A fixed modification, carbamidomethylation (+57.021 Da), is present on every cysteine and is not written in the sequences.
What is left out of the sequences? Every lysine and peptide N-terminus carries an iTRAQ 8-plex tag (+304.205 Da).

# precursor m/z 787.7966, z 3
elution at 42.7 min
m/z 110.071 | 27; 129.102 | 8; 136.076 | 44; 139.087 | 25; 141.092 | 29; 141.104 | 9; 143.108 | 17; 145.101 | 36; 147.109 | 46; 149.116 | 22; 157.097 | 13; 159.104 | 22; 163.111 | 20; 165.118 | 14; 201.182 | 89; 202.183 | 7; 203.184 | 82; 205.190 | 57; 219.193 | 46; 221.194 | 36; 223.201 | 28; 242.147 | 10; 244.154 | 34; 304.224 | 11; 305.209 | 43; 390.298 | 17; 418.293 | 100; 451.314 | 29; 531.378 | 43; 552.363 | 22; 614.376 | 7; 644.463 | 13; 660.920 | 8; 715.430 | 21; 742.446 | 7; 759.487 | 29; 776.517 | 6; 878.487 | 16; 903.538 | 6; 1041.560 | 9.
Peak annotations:
451.314 y1
552.363 y2
715.430 y3
878.487 y4
1041.560 y5
418.293 b1
531.378 b2
644.463 b3
759.487 b4
660.920 b6²⁺
742.446 b7²⁺
390.298 a1
136.076 imm(Y)
305.209 tag ion
Assignment: IIIDKEYYYTK
Conf.: almost certain, 99%
PTMs: only the fixed ones | Formula: C91[13C]21H177N22[15N]3O29 | Theoretical neutral mass: 2360.3760 Da | Share of listed intensity explained: 36% | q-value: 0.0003 | Source protein: COP9 signalosome complex subunit 6 (COPS6, A0A452EH79) | Taxon: Capra hircus | Measured neutral mass: 2360.368 Da | Order taken from the database: K5-E6

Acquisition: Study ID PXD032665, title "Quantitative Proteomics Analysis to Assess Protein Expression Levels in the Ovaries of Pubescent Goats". Sample organism: Capra hircus. The digest was prepared with trypsin. Mass spectrometer: Q Exactive HF.